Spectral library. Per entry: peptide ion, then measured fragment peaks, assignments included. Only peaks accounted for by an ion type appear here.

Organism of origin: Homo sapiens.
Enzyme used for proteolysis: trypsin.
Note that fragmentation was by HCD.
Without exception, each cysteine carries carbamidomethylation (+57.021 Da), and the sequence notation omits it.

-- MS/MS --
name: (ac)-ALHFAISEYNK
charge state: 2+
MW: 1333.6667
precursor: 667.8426
   mass/charge             RA            Ion
--------------------------------------------
      1188.568              5           b_10
      1108.550             13            y_9
      1074.525              9            b_9
       971.487             88            y_8
       954.460              7         y_8-17
       911.464             16            b_8
       893.455             23         b_8-18
       824.418             55            y_7
       782.422              7            b_7
       764.411             10         b_7-18
       753.380             20            y_6
       695.389             36            b_6
       658.834              6 precursor-18^2
       640.296             32            y_5
       611.317              9         y_10^2
       582.305             58            b_5
       554.777             67          y_9^2
       553.264              7            y_4
       511.268             46            b_4
       483.273              7            a_4
       469.258              7      int. LHFA
       424.220             27            y_3
       364.199            100            b_3
       336.204             24            a_3
       285.136             16        int. HF
       278.114              5        int. YN
       261.157             36            y_2
       257.140              7     int. HF-28
       251.151             11        int. LH
       244.130             13         y_2-17
       217.083              5        int. SE
       147.113             21            y_1
       136.076             26     immonium Y
       130.087             10         y_1-17
       129.103             43         y_1-18
       110.072             85     immonium H
P(correct): 0.99